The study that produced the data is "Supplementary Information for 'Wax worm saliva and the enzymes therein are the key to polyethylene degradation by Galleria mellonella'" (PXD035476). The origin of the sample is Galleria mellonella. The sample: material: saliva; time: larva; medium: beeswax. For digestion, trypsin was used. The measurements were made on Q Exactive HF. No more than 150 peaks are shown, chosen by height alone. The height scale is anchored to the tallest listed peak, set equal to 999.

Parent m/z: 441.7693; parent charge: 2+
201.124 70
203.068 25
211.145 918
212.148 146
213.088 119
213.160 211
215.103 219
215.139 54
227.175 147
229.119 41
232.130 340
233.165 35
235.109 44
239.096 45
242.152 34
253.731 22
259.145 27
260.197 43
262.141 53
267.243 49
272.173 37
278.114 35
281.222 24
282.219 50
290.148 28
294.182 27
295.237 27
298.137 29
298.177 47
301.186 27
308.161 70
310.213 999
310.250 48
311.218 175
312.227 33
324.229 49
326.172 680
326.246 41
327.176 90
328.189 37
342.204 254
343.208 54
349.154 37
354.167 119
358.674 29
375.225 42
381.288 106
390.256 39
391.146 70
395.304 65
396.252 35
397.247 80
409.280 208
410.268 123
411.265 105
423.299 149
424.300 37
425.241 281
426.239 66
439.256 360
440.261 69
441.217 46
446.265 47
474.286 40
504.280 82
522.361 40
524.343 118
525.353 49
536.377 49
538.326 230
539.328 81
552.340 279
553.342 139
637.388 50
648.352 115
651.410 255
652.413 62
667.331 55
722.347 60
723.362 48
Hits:
* ILDPLVVN, 95%
Formula: C41H71N9O12; Theoretical neutral mass: 881.5222 Da; Mass error: +2.1 ppm; Intensity explained: 51%; Bond coverage: 5 of 7; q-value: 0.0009; Protein: Adenylate kinase isoenzyme 1 (LOC113509544, A0ABM3N392); Species: Galleria mellonella; Neutral mass: 881.524 Da; Residues whose order the peaks leave open: V7-N8
Assigned peaks:
mz,ion
232.130,y2+
227.175,b2+
342.204,b3+
439.256,b4+
552.340,b5+
651.410,b6+
215.103,y2-NH3+
524.343,a5+
310.213,int(PLV)
312.227,int(LVV)
326.172,int(LDP)
409.280,int(PLVV)
425.241,int(DPLV)
311.218,int(PLV) isotope
327.176,int(LDP) isotope
343.208,b3+ isotope
440.261,b4+ isotope
553.342,b5+ isotope
652.413,b6+ isotope